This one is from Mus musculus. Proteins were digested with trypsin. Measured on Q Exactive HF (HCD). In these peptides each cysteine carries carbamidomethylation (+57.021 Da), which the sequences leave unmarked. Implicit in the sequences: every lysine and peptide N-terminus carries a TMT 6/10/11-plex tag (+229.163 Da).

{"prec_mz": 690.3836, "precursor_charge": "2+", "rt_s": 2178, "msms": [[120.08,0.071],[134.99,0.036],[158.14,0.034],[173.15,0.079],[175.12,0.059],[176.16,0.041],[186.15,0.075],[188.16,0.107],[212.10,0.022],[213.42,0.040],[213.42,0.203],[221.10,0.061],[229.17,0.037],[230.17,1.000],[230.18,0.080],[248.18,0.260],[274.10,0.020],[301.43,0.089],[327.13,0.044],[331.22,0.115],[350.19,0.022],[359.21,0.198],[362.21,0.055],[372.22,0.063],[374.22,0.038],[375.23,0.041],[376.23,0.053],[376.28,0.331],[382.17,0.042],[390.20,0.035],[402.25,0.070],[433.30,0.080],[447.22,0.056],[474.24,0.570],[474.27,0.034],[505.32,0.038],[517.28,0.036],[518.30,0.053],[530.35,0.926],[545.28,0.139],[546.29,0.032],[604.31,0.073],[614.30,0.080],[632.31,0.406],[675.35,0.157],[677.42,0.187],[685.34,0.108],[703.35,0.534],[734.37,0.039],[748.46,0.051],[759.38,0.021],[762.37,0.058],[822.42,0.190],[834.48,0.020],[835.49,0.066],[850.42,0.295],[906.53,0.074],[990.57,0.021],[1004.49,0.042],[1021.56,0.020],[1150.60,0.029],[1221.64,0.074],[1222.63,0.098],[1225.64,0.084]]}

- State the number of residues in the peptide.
  The peptide is 9 residues long.

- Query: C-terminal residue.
  K, lysine.

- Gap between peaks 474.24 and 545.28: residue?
  The distance between the peaks is 71.04, which fits the residue mass of alanine (A), 71.04.

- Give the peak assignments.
  376.28: y_1, 433.30: y_2, 530.35: y_3, 677.42: y_4, 748.46: y_5, 835.49: y_6, 906.53: y_7, 1021.56: y_8, 359.21: b_1, 474.24: b_2, 545.28: b_3, 632.31: b_4, 703.35: b_5, 850.42: b_6, 1004.49: b_8, 614.30: b_4-H2O, 685.34: b_5-H2O, 331.22: a_1, 517.28: a_3, 604.31: a_4, 675.35: a_5, 822.42: a_6, 274.10: int. DAS, 120.08: immonium F, 230.17: cleaved tag

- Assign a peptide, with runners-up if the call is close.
  EDASAFPGK [very strong]